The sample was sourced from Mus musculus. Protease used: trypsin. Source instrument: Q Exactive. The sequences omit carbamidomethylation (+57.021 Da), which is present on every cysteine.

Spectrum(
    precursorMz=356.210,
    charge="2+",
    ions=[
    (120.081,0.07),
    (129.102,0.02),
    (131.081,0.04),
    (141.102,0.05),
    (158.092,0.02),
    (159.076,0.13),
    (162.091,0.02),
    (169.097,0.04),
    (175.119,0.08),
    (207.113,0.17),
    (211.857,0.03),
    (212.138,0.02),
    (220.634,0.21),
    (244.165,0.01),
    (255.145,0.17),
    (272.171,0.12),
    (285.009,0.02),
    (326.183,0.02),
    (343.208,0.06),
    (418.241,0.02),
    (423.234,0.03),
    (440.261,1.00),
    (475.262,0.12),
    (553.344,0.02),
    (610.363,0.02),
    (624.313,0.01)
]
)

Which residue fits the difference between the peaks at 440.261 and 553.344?
The match is leucine or isoleucine (L/I): gap 113.083, residue mass 113.084.

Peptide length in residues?
7 residues long.

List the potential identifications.
- TGIPAPR (confident, 99%)

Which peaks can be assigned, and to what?
mz,ion
440.261,y4
220.634,y4^2
255.145,y2-17
159.076,b2
272.171,y2
175.119,y1
343.208,y3
141.102,int(PA-28)
169.097,int(PA)
131.081,a2
423.234,y4-17
610.363,y6
158.092,y1-17
553.344,y5
326.183,y3-17
244.165,a3

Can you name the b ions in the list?
b2.

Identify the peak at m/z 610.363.
Ion y6 is the peak at m/z 610.363: the last 6 residues (GIPAPR), charge 1+.

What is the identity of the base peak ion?
The signal at m/z 440.261 corresponds to y4, namely the last 4 residues (PAPR), charge 1+.